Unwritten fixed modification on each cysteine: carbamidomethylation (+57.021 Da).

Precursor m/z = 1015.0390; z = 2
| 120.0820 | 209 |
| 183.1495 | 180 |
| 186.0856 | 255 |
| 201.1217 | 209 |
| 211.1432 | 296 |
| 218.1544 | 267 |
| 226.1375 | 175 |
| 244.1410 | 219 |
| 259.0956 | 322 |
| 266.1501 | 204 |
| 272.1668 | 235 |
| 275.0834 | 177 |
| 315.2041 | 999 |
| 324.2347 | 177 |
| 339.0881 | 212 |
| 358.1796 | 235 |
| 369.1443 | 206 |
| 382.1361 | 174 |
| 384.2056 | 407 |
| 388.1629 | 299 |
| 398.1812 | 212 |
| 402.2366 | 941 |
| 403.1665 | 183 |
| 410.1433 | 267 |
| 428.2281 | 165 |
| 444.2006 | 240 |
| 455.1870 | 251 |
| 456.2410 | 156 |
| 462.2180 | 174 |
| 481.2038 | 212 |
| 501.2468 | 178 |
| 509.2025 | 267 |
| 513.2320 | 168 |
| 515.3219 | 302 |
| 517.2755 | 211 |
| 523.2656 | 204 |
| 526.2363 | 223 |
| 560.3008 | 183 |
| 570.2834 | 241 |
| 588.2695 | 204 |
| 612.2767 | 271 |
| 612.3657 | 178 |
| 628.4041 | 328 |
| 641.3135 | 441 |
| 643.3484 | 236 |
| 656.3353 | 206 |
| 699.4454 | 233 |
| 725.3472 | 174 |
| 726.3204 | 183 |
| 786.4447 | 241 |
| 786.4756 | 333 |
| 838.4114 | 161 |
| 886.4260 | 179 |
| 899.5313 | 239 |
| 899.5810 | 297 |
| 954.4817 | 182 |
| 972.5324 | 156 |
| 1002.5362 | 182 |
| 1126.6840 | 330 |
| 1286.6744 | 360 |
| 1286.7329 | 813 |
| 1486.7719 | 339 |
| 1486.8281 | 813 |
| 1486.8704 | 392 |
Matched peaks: 315.2041 = y3; 402.2366 = y4; 1286.7329 = y12; 1486.8281 = y14; 786.4756 = y8; 1126.6840 = y11; 628.4041 = y6; 515.3219 = y5; 612.2767 = b7-H2O; 186.0856 = b2; 699.4454 = y7; 201.1217 = y2-NH3; 725.3472 = b8-H2O
Suggested sequence: ANNSGVSLCNLLSALISPAK
Conf.: very strong
Modifications: only the fixed ones
Chemical formula: C86H149N25O29S
Backbone bonds with an ion: 10 of 19
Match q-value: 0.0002
Species: Mus musculus
Order not shown by the fragments: A1-N2, N3-V6, S7-L8, N10-L12, P18-K20

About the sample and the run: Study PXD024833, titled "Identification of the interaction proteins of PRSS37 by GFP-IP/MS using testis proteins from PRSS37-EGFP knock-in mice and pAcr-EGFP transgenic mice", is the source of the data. Derived from Mus musculus. Sample conditions: material: testis; genotype: pAcr-EGFP transgenic; extract: anti-GFP immunoprecipitation. Proteolysis: trypsin. The peptides were measured on TripleTOF 5600.